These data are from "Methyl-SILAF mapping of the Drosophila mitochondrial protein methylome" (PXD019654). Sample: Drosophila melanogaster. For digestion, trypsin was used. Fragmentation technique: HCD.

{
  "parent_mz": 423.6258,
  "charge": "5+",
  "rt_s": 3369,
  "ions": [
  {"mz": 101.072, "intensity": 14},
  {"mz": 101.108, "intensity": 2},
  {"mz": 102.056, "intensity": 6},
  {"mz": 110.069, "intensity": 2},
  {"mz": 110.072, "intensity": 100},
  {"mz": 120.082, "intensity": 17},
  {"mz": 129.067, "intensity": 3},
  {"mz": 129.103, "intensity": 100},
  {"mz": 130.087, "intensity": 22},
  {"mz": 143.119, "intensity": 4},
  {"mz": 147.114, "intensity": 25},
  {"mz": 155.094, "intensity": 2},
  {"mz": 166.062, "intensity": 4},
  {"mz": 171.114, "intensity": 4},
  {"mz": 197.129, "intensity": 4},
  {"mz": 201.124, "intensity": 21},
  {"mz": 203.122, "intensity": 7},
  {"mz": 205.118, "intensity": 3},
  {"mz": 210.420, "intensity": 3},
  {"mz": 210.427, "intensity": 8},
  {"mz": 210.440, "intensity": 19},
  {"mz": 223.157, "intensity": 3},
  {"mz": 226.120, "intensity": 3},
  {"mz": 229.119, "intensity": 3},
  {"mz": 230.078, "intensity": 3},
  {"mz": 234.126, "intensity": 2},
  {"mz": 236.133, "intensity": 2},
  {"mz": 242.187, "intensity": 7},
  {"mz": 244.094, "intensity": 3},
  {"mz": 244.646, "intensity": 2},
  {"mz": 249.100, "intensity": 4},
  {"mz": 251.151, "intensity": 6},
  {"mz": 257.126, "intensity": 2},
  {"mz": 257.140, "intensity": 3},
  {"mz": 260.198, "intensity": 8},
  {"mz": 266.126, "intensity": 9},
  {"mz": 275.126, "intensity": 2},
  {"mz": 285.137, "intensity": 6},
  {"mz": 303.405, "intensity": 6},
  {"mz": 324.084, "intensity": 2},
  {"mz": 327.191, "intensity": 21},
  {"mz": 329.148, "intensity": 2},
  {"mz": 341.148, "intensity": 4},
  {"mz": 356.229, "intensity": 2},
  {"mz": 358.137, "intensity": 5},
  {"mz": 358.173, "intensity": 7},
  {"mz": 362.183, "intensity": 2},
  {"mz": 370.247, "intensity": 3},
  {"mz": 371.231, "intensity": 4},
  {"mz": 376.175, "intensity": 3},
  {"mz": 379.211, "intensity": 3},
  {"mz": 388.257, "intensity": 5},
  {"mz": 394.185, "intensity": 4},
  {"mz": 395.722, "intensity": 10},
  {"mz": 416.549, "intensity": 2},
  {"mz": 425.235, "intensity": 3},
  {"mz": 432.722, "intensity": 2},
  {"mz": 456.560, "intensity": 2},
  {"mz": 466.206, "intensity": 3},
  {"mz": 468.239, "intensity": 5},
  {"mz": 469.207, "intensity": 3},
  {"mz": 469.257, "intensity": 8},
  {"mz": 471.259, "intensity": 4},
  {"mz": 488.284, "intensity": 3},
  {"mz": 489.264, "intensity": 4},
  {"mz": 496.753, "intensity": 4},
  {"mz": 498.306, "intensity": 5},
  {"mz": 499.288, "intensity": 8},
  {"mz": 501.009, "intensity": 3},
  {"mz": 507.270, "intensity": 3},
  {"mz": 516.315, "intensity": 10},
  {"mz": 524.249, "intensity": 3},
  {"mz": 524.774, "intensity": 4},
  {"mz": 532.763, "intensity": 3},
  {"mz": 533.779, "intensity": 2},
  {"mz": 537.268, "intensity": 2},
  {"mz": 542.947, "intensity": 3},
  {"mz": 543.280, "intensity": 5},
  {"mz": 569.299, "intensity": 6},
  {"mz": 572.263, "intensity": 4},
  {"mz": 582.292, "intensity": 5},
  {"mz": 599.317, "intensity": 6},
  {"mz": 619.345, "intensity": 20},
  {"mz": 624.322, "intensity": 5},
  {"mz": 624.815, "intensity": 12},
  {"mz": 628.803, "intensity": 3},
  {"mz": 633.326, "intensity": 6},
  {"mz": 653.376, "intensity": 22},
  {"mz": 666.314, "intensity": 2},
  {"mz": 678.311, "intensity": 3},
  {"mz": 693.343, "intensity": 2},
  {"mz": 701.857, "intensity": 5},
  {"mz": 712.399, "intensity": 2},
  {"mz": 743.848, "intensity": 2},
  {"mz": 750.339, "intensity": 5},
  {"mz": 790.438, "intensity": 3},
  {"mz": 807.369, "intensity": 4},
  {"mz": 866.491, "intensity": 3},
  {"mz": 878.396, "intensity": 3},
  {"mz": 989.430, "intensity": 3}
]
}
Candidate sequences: {"LKNDQIHQAEFHHQQIK": "near certain, 99%"}
Modifications: none
Chemical formula: C93H144N30O27
Theoretical neutral mass: 2113.0817 Da
Share of listed intensity explained: 72%
Backbone bonds with an ion: 15 of 16
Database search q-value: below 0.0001
Precursor neutral mass: 2113.093 Da
Order not shown by the fragments: L1-K2
Peak assignments:
m/z 101.07: Q immonium
m/z 101.11: K immonium
m/z 102.06: E immonium
m/z 110.07: H immonium
m/z 120.08: F immonium
m/z 129.10: y1-H2O
m/z 130.09: y1-NH3
m/z 147.11: y1
m/z 223.16: int(IH-CO)
m/z 230.08: int(ND)
m/z 236.13: b4^2
m/z 242.19: b2
m/z 244.09: int(DQ)
m/z 251.15: int(IH)
m/z 257.13: int(QQ)
m/z 257.14: int(FH-CO)
m/z 260.20: y2
m/z 266.13: int(HQ)
m/z 275.13: int(HH)
m/z 285.14: int(FH)
m/z 327.19: y5^2
m/z 329.15: int(QAE)
m/z 356.23: b3
m/z 358.14: int(NDQ)
m/z 358.17: int(KND)
m/z 370.25: y3-H2O
m/z 371.23: y3-NH3
m/z 379.21: int(QIH)
m/z 388.26: y3
m/z 394.19: int(HQQ)
m/z 395.72: y6^2
m/z 425.24: b7^2
m/z 466.21: int(HQAE)
m/z 468.24: y11^3
m/z 469.26: y7^2
m/z 471.26: b4
m/z 489.26: b8^2
m/z 498.31: y4-H2O
m/z 499.29: y4-NH3
m/z 507.27: int(QIHQ)
m/z 516.32: y4
m/z 533.78: y8^2
m/z 569.30: y9^2
m/z 582.29: b5-NH3
m/z 599.32: b5
m/z 624.32: y10-H2O^2
m/z 624.82: y10-NH3^2
m/z 633.33: y10^2
m/z 653.38: y5
m/z 693.34: y11-NH3^2
m/z 701.86: y11^2
m/z 712.40: b6
m/z 790.44: y6